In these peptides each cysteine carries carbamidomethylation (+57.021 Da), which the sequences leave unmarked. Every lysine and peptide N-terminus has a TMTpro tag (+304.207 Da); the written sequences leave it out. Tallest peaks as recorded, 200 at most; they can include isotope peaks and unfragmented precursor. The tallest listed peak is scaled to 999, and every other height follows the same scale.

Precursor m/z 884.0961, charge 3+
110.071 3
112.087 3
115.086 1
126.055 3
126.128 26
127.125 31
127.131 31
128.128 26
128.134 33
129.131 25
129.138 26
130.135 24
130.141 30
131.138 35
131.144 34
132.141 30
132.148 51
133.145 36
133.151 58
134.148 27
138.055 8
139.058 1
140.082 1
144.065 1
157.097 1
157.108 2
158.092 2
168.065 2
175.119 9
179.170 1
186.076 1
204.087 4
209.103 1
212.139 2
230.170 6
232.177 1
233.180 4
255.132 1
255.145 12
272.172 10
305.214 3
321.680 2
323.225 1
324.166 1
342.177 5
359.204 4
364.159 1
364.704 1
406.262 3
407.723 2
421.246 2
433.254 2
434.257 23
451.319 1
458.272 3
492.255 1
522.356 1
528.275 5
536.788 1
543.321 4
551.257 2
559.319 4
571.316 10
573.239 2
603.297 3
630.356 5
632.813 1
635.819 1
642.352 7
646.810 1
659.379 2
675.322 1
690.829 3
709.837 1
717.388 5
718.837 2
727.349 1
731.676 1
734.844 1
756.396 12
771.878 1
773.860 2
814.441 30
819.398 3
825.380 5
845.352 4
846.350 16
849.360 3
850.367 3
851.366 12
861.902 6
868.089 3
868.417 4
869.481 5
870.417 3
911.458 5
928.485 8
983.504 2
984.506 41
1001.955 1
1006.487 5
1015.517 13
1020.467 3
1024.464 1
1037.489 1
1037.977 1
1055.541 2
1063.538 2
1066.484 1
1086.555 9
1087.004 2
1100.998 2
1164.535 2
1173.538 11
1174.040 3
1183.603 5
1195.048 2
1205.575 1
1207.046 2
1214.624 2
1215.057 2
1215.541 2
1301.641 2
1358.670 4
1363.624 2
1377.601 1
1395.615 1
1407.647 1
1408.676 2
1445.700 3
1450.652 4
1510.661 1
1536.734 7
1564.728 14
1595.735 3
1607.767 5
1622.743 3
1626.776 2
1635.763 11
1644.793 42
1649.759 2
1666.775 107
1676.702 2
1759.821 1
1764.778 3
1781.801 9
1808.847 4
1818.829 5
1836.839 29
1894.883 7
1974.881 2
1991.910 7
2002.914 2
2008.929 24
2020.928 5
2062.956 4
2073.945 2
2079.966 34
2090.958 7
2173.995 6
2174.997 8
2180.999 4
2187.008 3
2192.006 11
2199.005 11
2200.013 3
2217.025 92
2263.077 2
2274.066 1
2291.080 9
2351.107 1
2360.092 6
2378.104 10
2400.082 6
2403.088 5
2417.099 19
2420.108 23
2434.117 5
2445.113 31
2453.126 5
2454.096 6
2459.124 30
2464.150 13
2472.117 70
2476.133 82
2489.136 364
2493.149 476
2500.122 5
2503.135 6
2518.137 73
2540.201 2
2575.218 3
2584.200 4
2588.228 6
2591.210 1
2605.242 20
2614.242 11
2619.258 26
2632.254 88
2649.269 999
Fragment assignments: 175.12 is y1 +R; 272.17 is y2 +P; 359.20 is y3 +S; 458.27 is y4 +V; 559.32 is y5 +T; 630.36 is y6 +A; 717.39 is y7 +S; 814.44 is y8 +P; 407.72 is y8(2+); 928.49 is y9 +N; 1015.52 is y10 +S; 1086.56 is y11 +A; 1301.64 is y13 +SQ; 1358.67 is y14 +G; 1445.70 is y15 +S; 1644.79 is y17 +AQ; 1781.80 is y18 +D(na); 1894.88 is y19 +I; 2008.93 is y20 +N; 2079.97 is y21 +A; 2217.03 is y22 +H; 434.26 is b1 +E; 571.32 is b2 +H; 642.35 is b3 +A; 321.68 is b3(2+); 756.40 is b4 +N; 869.48 is b5 +I; 1006.49 is b6 +D(na); 1205.58 is b8 +AQ; 603.30 is b8(2+); 646.81 is b9(2+) +S; 675.32 is b10(2+) +G; 718.84 is b11(2+) +S; 1564.73 is b12 +Q; 1635.76 is b13 +A; 861.90 is b14(2+) +S; 1836.84 is b15 +N; 2020.93 is b17 +PS; 157.11 is y1-H2O; 158.09 is y1-NH3; 255.15 is y2-NH3; 342.18 is y3-NH3; 911.46 is y9-NH3; 1626.78 is y17-H2O; 1764.78 is y18-NH3; 1991.91 is y20-NH3; 2062.96 is y21-NH3; 2199.01 is y22-H2O; 709.84 is b11-H2O(2+); 773.86 is b12-H2O(2+); 1818.83 is b15-H2O; 2002.91 is b17-H2O; 1001.96 is b17-H2O(2+); 2073.95 is b18-H2O; 1037.49 is b18-H2O(2+); 1037.98 is b18-NH3(2+); 2274.07 is b20-H2O; 2459.12 is b22-NH3; 406.26 is a1; 543.32 is a2; 1536.73 is a12; 1607.77 is a13; 1808.85 is a15; 110.07 is Imm-H; 112.09 is Imm-R-NH3; 305.21 is whole tag; 126.13 is reporter ion; 127.13 is reporter ion; 127.13 is reporter ion; 128.13 is reporter ion; 128.13 is reporter ion; 129.13 is reporter ion; 129.14 is reporter ion; 130.14 is reporter ion; 130.14 is reporter ion; 131.14 is reporter ion; 131.14 is reporter ion; 132.14 is reporter ion; 132.15 is reporter ion; 133.15 is reporter ion; 133.15 is reporter ion; 134.15 is reporter ion; 2200.01 is y22-H2O+i
Best match: EHANIDAQSGSQASNPSATVSPR + a sodium ion in place of a proton (+21.982 Da) (site open)
P(correct): 40%
Neutral mass: 2649.266 Da

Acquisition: Sampled organism(s): Rattus norvegicus. Sample conditions: material: hippocampus; time: young adult (8 weeks old at start); tmt mix: ethanol gavage and water gavage rats; fraction: 10. Enzyme used for proteolysis: trypsin. What were the spectra measured on? Q Exactive HF.